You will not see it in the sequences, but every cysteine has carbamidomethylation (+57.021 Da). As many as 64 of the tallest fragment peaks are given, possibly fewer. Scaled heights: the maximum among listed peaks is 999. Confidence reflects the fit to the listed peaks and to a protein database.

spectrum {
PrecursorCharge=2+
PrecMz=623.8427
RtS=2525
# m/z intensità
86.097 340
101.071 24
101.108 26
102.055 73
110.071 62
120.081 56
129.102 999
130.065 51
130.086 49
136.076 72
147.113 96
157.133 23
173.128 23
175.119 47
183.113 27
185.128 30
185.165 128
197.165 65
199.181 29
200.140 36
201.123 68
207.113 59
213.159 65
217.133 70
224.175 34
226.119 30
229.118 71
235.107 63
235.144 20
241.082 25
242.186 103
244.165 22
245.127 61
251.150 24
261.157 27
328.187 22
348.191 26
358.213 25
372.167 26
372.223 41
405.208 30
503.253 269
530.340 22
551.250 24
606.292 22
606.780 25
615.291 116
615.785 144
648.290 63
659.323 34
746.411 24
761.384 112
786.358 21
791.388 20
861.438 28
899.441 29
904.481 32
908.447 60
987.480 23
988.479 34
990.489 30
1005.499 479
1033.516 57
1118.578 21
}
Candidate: KIPFLNESGNK
Confidence: 0.99
Molecular formula: C56H91N15O17
Precursor mass error: -0.7 ppm
Bond coverage: 8 of 10
Protein match: UDP-N-acetylglucosamine diphosphorylase (100118725, A0A7M7G7M0)
Residues: 356-366
Organism: Nasonia vitripennis
Neutral mass: 1245.671 Da
Order taken from the database: N6-E7, S8-G9
Labelled peaks: imm(L/I) = 86.10, a1 = 101.11, imm(E) = 102.06, imm(F) = 120.08, y1-H2O = 129.10, y1-NH3 = 130.09, y1 = 147.11, b2-H2O = 224.18, b2 = 242.19, y2 = 261.16, IPF internal = 358.21, y4 = 405.21, y9++ = 503.25, y6 = 648.29, y7 = 761.38, y8 = 908.45, y9-H2O = 987.48, y9-NH3 = 988.48, y9 = 1005.50, y10 = 1118.58

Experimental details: Biological source: Nasonia vitripennis. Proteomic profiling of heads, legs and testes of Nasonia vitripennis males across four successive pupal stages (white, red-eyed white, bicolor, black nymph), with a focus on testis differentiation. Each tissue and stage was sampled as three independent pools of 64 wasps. Protein cleavage by trypsin. Which instrument? Q Exactive HF.